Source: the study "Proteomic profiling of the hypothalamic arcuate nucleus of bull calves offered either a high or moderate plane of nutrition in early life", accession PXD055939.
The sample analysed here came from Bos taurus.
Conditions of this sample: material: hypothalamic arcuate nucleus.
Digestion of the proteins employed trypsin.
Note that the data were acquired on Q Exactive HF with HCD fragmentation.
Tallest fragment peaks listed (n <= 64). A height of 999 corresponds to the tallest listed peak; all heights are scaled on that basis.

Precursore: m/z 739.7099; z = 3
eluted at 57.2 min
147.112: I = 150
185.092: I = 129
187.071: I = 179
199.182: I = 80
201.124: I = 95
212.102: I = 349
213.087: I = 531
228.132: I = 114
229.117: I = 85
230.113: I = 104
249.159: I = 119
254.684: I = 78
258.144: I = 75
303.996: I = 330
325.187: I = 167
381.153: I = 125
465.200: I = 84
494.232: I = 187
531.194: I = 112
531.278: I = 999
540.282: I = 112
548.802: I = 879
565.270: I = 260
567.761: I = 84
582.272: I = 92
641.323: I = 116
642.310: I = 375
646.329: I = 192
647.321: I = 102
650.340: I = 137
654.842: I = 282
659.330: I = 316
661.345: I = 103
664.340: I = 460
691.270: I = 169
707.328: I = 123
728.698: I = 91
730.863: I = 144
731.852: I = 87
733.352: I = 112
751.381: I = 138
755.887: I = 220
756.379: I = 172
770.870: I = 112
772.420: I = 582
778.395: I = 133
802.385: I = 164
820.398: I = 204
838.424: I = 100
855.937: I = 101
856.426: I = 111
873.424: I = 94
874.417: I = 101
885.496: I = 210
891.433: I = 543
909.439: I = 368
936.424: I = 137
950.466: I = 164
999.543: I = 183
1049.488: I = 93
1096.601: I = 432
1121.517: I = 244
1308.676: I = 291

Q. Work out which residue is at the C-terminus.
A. The residue is lysine (K).

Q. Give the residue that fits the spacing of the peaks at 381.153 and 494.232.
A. A difference of 113.079 is observed; it matches leucine or isoleucine (L/I), residue mass 113.084.

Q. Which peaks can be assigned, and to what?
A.
- 147.112: y1 +K
- 531.278: y5
- 659.330: y6 +Q
- 772.420: y7 +I
- 885.496: y8 +L
- 999.543: y9 +N
- 1096.601: y10 +P
- 548.802: y10++
- 1308.676: y12 +PD
- 654.842: y12++
- 381.153: b3 +ENH
- 494.232: b4 +L
- 565.270: b5 +A
- 664.340: b6 +V
- 751.381: b7 +S
- 909.439: b9 +SA
- 1121.517: b11 +PD
- 258.144: y2-H2O
- 641.323: y6-H2O
- 642.310: y6-NH3
- 540.282: y10-NH3++
- 646.329: b6-H2O
- 647.321: b6-NH3
- 733.352: b7-H2O
- 820.398: b8-H2O
- 891.433: b9-H2O
- 185.092: int PS
- 212.102: int PN
- 213.087: int PD
- 228.132: int NL
- 325.187: int PNL

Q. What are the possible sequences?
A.
1. ENHLAVSSAPDPNLIQPSAEK - 0.99

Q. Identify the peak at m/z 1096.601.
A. At m/z 1096.601 the ion is y10, which denotes the last 10 residues (PNLIQPSAEK), charge 1+.

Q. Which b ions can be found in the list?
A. b3, b4, b5, b6, b7, b9 and b11.